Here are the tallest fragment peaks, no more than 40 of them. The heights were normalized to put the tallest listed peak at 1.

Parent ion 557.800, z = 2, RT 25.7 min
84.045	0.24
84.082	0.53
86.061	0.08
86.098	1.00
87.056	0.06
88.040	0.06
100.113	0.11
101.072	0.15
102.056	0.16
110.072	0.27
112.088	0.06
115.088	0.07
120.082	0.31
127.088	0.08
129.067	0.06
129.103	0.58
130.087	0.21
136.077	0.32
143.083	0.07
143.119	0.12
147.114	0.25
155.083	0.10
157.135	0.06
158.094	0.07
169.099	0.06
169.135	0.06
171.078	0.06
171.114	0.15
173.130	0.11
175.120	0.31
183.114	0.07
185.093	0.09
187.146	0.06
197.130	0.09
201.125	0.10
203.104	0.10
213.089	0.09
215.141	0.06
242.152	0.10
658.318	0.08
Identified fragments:
147.114: y1+ +K
129.103: y1-H2O+
130.087: y1-NH3+
213.089: b2-H2O+
203.104: a2+
84.045: immonium E-H2O
84.082: immonium K-NH3
86.098: immonium L/I
88.040: immonium D
102.056: immonium E
120.082: immonium F
136.077: immonium Y
Ranked matches:
#1 TEFKLDAYK (uncertain, 60%)

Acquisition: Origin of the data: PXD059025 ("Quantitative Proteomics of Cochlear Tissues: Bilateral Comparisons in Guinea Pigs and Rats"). Species in the dataset: Rattus norvegicus and Cavia porcellus. Sample details: run type: fraction series; material: cochlea (whole tissue); health: healthy; extract: SDS-PAGE in-gel trypsin digest; fraction: gel slice 2. Digested with trypsin. Run on Q Exactive, fragmented with HCD.